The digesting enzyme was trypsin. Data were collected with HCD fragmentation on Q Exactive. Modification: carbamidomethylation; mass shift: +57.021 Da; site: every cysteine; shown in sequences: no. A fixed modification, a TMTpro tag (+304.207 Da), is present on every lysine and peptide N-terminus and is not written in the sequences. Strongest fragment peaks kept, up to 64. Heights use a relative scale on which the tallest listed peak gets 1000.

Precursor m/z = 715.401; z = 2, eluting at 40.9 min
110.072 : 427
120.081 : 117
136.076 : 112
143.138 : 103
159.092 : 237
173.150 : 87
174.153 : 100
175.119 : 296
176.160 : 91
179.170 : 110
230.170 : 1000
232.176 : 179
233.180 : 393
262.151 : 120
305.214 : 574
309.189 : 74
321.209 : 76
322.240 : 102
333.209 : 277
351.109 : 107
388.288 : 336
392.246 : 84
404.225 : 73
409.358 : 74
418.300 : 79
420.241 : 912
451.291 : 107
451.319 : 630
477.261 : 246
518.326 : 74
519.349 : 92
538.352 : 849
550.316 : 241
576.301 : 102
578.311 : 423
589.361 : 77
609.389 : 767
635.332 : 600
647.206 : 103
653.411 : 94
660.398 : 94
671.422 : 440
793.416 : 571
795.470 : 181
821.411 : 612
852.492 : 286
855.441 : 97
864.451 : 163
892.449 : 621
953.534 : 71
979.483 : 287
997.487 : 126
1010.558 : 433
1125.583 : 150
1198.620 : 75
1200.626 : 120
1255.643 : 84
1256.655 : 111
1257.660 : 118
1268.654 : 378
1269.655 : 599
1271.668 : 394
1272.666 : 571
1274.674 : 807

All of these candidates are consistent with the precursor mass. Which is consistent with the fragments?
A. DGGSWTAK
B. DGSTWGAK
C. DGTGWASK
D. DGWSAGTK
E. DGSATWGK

Answer: C (DGTGWASK). Tally of matched b and y ions: 6 for A, 6 for B, 14 for C, 8 for D and 8 for E.

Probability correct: 99%
Fragment matches:
  420.241 b1
  538.352 y2
  609.389 y3
  451.319 y1
  892.449 b6
  821.411 b5
  635.332 b4
  305.214 intact tag
  793.416 a5
  1010.558 y7
  578.311 b3
  979.483 b7
  852.492 y5
  477.261 b2
  550.316 a3
  159.092 Imm-W
  795.470 y4
  864.451 a6
  392.246 a1
  953.534 y6